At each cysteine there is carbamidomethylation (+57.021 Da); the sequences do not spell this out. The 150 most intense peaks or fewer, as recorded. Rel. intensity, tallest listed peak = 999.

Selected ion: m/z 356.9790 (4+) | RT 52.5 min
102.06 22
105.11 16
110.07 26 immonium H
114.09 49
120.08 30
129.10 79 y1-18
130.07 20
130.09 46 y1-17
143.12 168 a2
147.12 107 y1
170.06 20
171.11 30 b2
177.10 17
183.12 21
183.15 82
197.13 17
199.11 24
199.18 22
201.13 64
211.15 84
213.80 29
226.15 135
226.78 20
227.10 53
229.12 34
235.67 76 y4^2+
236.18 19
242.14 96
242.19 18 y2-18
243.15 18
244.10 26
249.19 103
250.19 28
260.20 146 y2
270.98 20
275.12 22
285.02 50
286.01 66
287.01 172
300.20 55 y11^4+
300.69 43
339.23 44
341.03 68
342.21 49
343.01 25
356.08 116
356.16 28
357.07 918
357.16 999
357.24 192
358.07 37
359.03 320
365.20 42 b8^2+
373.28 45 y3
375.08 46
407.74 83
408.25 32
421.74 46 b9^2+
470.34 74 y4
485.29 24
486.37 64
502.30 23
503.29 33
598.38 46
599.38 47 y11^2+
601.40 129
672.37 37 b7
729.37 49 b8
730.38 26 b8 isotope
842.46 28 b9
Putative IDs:
- GIGIHHGGLLPILK | 99%
PTMs: none | Molecular formula: C67H113N19O15 | Monoisotopic mass: 1423.8664 Da | Error: +14.4 ppm | Cleavages seen: 9 of 13 | Source protein: Exosome RNA helicase MTR4 (MTREX, P42285) | Location: 451-464 | Species: Homo sapiens | Precursor neutral mass: 1423.887 Da | Residues whose order the peaks leave open: G1-I2, I4-G7

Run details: The analysed material came from Homo sapiens. Protein cleavage by trypsin. For these measurements the instrument was Q Exactive and fragmentation was done by HCD.